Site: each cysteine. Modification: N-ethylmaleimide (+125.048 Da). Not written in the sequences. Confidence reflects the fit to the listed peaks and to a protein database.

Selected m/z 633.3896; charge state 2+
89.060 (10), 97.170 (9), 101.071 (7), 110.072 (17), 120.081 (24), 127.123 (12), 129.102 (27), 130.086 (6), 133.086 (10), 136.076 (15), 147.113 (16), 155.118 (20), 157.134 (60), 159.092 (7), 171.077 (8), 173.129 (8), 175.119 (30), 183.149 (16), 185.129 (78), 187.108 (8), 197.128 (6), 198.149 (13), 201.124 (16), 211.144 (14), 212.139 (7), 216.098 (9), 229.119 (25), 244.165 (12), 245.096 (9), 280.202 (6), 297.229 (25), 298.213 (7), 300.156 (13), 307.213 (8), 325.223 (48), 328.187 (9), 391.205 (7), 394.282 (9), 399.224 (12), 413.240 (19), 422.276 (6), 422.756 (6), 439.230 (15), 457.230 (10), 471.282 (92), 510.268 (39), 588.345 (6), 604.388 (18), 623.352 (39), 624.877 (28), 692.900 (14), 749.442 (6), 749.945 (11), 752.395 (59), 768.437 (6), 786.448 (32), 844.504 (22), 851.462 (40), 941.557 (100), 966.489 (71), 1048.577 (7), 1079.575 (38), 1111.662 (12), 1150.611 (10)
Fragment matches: 120.081 is immonium F, 127.123 is a1, 155.118 is b1, 175.119 is y1, 212.139 is b2, 297.229 is a3, 307.213 is b3-H2O, 325.223 is b3, 394.282 is a4, 422.276 is b4, 422.756 is y7^2, 471.282 is y8^2, 624.877 is prec-NH3^2, 844.504 is y7, 941.557 is y8, 1111.662 is y10
Best candidate: [Delta:H(2)C(2)]-KGIPPLFVNVR, 60%
Measured neutral mass: 1264.765 Da

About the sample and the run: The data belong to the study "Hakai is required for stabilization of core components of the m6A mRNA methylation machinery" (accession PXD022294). Species of origin: Drosophila melanogaster. Recorded for this sample: strain: S2R+; material: cells; genotype: control knockdown (lacZ dsRNA). The protease here was trypsin. Which instrument and fragmentation? Q Exactive Plus and HCD.